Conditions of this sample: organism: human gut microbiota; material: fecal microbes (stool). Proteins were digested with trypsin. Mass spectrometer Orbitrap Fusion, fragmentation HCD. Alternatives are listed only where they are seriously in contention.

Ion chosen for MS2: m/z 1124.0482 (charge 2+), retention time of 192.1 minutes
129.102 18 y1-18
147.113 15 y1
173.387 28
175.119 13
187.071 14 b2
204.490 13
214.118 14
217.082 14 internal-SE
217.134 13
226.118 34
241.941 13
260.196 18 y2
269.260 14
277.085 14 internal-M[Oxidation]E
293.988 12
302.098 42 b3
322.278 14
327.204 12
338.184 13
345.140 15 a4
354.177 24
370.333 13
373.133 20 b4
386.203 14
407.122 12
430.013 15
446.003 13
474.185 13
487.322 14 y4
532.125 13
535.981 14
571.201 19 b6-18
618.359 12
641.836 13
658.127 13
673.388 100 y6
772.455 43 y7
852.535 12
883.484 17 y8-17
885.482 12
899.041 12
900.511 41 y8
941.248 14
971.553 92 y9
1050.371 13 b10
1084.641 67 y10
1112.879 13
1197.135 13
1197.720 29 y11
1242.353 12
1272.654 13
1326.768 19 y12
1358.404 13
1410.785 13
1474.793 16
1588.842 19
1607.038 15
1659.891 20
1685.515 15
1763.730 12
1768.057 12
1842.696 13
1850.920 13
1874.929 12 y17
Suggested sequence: ADDASEANM[Oxidation]ELLAQVGENLLK, probability 0.99
Modifications: oxidation on M9; Molecular formula: C93H155N25O37S; Precursor mass error: +3.6 ppm; Backbone bonds with an ion: 13 of 20; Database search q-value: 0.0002; Order not fixed by the main ion series: A1-D2, S5-M9, G16-E17, N18-L19